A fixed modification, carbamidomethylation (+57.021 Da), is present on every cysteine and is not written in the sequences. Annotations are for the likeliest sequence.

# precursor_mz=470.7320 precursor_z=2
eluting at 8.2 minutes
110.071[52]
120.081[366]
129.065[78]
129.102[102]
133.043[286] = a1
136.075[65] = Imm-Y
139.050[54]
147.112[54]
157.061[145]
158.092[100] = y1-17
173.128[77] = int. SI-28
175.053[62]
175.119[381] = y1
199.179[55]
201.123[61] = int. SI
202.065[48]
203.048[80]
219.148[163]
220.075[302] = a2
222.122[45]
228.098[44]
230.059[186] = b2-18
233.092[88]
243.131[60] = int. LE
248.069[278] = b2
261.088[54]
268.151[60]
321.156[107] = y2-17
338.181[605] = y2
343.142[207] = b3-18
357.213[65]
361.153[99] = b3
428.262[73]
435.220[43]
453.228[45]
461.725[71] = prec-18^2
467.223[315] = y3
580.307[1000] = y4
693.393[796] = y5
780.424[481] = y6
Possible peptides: {"CSILEYR": "near certain, 99%"}
Mass error: +1.1 ppm
Explained intensity: 75%
Backbone bonds with an ion: 6 of 6
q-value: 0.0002

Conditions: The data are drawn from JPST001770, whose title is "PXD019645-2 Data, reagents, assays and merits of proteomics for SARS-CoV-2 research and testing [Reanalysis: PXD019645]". The digesting enzyme was trypsin. Acquired on Orbitrap Fusion Lumos.